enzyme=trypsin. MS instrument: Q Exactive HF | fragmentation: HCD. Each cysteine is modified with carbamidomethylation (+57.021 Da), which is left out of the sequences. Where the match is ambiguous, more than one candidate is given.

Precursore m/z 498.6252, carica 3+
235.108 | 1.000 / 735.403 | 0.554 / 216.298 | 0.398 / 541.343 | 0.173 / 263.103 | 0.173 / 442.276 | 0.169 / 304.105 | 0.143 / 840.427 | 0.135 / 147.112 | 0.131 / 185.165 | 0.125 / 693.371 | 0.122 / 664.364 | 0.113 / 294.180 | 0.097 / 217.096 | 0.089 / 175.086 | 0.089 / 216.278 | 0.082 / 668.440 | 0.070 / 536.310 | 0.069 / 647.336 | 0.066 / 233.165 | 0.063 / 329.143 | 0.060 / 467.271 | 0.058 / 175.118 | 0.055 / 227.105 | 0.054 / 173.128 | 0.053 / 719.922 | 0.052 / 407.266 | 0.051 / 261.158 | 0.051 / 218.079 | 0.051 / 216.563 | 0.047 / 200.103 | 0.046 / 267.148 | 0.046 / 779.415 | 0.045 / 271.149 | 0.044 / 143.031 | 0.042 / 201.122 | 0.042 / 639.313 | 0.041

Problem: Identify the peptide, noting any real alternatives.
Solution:
1. RNPVPEFLVGPIR (confidence 99%)

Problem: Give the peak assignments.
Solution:
y1: 175.118
y4: 442.276
y5: 541.343
b2: 271.149
b4: 467.271
b6: 693.371
b7: 840.427

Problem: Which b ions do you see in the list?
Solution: b2, b4, b6 and b7.

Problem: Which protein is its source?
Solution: Integrin subunit alpha M (ITGAM, A0AAA9TSI5), residues 207 to 219.

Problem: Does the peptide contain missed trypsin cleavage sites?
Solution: 1, C-terminal to R1.

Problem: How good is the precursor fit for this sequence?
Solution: Error in ppm: +1.6 (calculated m/z 498.6244).